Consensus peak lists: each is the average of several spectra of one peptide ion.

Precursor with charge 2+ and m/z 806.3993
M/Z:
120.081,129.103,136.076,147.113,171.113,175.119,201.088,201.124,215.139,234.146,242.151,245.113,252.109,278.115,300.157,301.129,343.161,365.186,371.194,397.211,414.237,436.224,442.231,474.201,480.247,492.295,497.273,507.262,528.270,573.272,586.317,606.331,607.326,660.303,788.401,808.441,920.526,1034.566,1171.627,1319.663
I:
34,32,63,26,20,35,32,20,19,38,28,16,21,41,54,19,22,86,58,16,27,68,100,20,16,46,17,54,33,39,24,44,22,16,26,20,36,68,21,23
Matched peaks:
175.119	y1
492.295	y4
607.326	y5
920.526	y8
1034.566	y9
1171.627	y10
586.317	y10²⁺
278.115	b2
120.081	Imm-F
136.076	Imm-Y
Call: YNYHNLTVDLFGR (confidence 0.99)
Chemical formula: C74H106N20O21 | Share of listed intensity explained: 28% | Bonds covered: 7 of 12 | Protein match: Pyrroloquinoline quinone transporter (pqqU, P76115) | Position in protein: 646-658 | Order not shown by the fragments: Y1-N2, L6-V8, L10-G12

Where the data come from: Taxon: Escherichia coli. Fragmentation = HCD.